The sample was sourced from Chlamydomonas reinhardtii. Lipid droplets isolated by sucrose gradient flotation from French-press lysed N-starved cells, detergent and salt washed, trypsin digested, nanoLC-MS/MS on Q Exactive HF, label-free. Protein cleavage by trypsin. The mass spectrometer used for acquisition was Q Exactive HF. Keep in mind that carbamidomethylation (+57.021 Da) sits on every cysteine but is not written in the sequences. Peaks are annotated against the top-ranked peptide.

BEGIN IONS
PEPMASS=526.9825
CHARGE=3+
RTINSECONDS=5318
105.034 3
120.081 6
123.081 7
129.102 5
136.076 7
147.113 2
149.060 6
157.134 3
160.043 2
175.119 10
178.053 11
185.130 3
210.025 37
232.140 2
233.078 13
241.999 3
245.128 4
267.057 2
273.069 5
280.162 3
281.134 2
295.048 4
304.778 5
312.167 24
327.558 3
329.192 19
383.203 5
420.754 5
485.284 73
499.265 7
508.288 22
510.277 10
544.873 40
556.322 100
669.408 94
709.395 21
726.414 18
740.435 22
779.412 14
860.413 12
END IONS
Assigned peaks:
m/z 175.119: y1
m/z 232.140: y2
m/z 329.192: y3
m/z 485.284: y5
m/z 556.322: y6
m/z 669.408: y7
m/z 740.435: y8
m/z 726.414: b6
m/z 312.167: y3-NH3
m/z 120.081: b2-H2O++
m/z 709.395: b6-NH3
m/z 157.134: internal-IA-CO
m/z 185.130: internal-IA
Assignment: QKLIENIALAGVPGR (0.99)
Modifications: none
Molecular formula: C70H123N21O20
Monoisotopic mass: 1577.9253 Da
Error: +0.2 ppm
Matched intensity: 62%
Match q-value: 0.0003
Protein's organism: Chlamydomonas reinhardtii
Precursor neutral mass: 1577.926 Da